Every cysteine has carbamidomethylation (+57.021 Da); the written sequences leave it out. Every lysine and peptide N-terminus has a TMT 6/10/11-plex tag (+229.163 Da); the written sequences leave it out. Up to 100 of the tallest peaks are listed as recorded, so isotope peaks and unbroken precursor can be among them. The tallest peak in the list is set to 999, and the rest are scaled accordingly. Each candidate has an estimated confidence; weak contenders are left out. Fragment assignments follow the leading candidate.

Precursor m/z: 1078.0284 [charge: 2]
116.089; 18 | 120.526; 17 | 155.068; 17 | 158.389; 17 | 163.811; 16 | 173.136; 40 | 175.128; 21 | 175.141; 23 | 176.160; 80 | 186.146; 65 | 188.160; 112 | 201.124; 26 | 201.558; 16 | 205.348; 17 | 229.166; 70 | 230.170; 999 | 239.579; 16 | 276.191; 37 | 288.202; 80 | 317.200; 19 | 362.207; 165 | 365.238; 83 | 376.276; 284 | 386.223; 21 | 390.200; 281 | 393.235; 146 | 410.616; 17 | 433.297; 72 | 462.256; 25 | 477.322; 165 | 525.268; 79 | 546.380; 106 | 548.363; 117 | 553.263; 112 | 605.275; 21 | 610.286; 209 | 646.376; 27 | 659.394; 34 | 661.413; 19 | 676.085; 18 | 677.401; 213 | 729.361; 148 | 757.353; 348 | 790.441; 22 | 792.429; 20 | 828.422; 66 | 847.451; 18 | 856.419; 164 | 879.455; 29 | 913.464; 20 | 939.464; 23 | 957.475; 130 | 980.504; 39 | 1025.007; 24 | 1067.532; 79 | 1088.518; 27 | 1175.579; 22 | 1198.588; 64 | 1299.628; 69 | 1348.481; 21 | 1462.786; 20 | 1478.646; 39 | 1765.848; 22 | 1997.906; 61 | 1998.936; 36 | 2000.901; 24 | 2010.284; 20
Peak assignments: 376.28 = y1, 477.32 = y2, 548.36 = y3, 677.40 = y4, 792.43 = y5, 879.46 = y6, 980.50 = y7, 1067.53 = y8, 1198.59 = y9, 1299.63 = y10, 1765.85 = y14, 390.20 = b1, 553.26 = b2, 610.29 = b3, 757.35 = b4, 856.42 = b5, 957.48 = b6, 1088.52 = b7, 1478.65 = b11, 659.39 = y4-18, 939.46 = b6-18, 362.21 = a1, 525.27 = a2, 729.36 = a4, 828.42 = a5, 201.12 = internal VT, 230.17 = whole tag
Rank 1: CYGFVTMSTSDEATK, probability 99%
Theoretical neutral mass: 2154.0379 Da
Precursor mass error: +2.0 ppm
Species: Homo sapiens
Precursor neutral mass: 2154.042 Da

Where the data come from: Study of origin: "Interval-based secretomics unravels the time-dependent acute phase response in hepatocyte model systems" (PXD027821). This one is from Homo sapiens. Experimental condition: material: secretome (cell culture supernatant). Proteins were subjected to digestion with trypsin. The peptides were measured on Q Exactive.